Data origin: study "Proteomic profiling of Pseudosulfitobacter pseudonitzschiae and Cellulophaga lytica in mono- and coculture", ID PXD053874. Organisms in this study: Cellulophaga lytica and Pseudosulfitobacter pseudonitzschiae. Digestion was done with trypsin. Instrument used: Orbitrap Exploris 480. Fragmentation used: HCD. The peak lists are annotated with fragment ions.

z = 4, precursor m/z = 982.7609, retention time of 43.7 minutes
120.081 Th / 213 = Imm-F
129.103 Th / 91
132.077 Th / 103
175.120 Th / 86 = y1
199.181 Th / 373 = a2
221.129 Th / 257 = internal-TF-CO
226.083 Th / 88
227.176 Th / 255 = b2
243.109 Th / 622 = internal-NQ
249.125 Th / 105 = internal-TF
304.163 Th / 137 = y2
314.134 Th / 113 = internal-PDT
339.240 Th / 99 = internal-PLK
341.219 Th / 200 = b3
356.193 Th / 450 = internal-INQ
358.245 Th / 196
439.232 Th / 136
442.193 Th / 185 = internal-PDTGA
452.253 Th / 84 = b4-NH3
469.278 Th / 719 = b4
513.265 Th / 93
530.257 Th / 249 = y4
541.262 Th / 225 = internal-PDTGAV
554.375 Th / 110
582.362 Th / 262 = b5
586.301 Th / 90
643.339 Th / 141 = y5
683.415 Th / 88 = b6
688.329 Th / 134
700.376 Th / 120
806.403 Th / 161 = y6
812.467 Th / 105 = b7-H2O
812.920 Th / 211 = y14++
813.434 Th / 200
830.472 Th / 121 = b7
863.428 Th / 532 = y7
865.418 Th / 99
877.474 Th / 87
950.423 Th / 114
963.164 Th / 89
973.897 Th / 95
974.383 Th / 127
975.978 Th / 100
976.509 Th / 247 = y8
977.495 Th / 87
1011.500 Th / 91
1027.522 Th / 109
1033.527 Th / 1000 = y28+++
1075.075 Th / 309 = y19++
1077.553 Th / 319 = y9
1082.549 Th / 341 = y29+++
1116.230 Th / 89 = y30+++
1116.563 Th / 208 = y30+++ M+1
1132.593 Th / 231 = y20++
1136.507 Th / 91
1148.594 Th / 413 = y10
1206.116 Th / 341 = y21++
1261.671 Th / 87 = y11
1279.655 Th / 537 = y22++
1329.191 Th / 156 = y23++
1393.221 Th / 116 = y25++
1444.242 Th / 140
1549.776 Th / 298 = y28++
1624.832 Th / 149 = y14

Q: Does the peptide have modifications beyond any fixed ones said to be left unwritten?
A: Modifications to report: none.

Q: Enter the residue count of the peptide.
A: Peptide length = 35 residues.

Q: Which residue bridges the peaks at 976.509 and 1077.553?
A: The residue matching the gap of 101.044 is threonine (T), residue mass 101.048.

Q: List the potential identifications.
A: IINQITFPDTGAVFFDGEPLKPEHIATIGYLPEER [near certain, 99%]

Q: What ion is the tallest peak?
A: m/z 1033.527 is identified as y28+++, representing the last 28 residues (PDTGAVFFDGEPLKPEHIATIGYLPEER), charge 3+.

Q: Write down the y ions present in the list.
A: y1, y2, y4, y5, y6, y7, y8, y9, y10, y11, y14, y19, y20, y21, y22, y23, y25, y28, y29 and y30.

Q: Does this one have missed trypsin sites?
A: Count: 0.